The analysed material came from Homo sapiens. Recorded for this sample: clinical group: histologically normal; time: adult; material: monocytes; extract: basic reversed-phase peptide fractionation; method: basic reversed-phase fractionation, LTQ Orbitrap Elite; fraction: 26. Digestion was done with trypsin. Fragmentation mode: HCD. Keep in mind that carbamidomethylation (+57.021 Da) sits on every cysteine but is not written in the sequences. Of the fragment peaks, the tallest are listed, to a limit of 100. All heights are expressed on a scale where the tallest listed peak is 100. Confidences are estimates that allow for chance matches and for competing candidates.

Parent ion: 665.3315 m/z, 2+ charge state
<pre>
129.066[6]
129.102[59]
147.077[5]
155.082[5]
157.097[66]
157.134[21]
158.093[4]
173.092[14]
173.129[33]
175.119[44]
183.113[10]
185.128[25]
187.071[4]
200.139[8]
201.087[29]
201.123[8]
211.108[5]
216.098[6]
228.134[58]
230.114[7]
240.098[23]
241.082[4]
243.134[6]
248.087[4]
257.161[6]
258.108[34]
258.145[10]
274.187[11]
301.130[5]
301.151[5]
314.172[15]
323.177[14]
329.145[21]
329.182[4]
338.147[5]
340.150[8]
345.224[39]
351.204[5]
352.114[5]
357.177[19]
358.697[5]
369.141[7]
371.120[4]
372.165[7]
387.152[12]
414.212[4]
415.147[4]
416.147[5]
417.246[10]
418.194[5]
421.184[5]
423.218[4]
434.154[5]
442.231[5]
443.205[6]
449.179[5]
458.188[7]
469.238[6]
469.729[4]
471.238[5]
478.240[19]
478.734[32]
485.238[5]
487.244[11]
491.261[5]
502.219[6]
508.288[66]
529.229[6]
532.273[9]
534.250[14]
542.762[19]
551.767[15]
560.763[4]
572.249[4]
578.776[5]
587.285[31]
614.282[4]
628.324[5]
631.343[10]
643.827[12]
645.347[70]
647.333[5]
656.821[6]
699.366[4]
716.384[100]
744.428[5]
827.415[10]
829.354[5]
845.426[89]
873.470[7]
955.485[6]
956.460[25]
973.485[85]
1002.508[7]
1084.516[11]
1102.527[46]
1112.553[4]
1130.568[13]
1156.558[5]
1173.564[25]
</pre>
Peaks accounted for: y1 = 175.119, y2 = 274.187, y3 = 345.224, y4 = 508.288, y5 = 645.347, y5++ = 323.177, y6 = 716.384, y6++ = 358.697, y7 = 845.426, y7++ = 423.218, y8 = 973.485, y8++ = 487.244, y9 = 1102.527, y9++ = 551.767, y10 = 1173.564, y10++ = 587.285, b1 = 157.097, b2 = 228.134, b3 = 357.177, b4 = 485.238, b5 = 614.282, y1-NH3 = 158.093, y2-NH3 = 257.161, y4-NH3 = 491.261, y5-NH3 = 628.324, y7-H2O = 827.415, y7-H2O++ = 414.212, y8-NH3 = 956.460, y8-H2O++ = 478.240, y8-NH3++ = 478.734, y9-H2O = 1084.516, y9-H2O++ = 542.762, y10-NH3++ = 578.776, a1 = 129.102, a2 = 200.139, a3 = 329.182, precursor-NH3++ = 656.821, int. AE-CO = 173.092, int. AE = 201.087, int. EQ-CO = 230.114, int. EQ-H2O = 240.098, int. EQ = 258.108, int. HY = 301.130, int. AEQ = 329.145, int. EAH = 338.147, int. EQE-H2O = 369.141, int. AHY = 372.165, int. EQE = 387.152, int. AHYA = 443.205, int. AEQE = 458.188, int. HYAV = 471.238
Peptide matches: {"[+43.0058]-LAEQEAHYAVR": 0.99}
PTMs: carbamylation on the N-terminus
Chemical formula: C57H88N18O19
Explained intensity: 76%
Protein match: GTPase IMAP family member 4 (GIMAP4, Q9NUV9)
Residues: 283-293
Order not fixed by the main ion series: none
Probable co-eluting peptide: SIGAEEIVDGNVK, charge 2, m/z 665.85; its peaks: b2 = 201.123, b3 = 258.145, y4 = 417.246, y5 = 532.273, y6 = 631.343, y7 = 744.428, y8 = 873.470, y9 = 1002.508, y11 = 1130.568